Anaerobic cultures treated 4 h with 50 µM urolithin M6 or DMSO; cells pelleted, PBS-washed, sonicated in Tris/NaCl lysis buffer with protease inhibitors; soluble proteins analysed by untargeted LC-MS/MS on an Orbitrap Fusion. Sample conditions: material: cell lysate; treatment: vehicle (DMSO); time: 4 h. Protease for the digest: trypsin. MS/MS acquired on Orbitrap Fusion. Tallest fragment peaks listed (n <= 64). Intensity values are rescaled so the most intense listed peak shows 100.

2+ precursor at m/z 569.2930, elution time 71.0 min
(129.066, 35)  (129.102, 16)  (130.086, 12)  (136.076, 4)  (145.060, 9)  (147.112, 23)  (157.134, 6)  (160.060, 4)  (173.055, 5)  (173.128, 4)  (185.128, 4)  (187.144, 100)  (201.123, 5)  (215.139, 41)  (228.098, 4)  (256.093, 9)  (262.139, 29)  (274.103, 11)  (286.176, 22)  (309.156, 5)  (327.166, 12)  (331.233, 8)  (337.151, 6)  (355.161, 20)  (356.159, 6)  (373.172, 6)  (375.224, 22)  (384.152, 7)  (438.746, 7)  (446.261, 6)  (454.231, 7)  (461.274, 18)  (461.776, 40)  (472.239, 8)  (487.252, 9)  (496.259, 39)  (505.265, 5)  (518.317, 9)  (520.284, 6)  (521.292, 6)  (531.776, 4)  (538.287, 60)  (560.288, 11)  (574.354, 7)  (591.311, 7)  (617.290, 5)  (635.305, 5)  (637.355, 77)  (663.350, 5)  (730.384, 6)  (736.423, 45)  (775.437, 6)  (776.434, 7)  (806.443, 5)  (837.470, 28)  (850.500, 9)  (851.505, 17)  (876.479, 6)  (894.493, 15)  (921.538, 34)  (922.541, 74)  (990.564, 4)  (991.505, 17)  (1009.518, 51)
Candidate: GAN(deam)GTVVYLDK
Confidence in the match: near certain
Modified residues: deamidation on N3
Chemical formula: C50H80N12O18
Cleavages seen: 9 of 10
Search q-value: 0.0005
Measured neutral mass: 1136.571 Da
Residues whose order the peaks leave open: G1-A2
Fragment annotation: b2 129.066 | y1-H2O 129.102 | y1-NH3 130.086 | imm(Y) 136.076 | internal N(deam)G-CO 145.060 | y1 147.112 | internal N(deam)G 173.055 | internal TV-CO 173.128 | internal TV 201.123 | internal N(deam)GT-H2O 256.093 | y2 262.139 | internal N(deam)GT 274.103 | internal N(deam)GTV 373.172 | y3 375.224 | b5-H2O 384.152 | y8-H2O^2 438.746 | y9-H2O^2 496.259 | y9^2 505.265 | y10-H2O^2 531.776 | y4 538.287 | parent-H2O^2 560.288 | y5 637.355 | y6 736.423 | y7 837.470 | y8-H2O 876.479 | y8 894.493 | y9-H2O 991.505 | y9 1009.518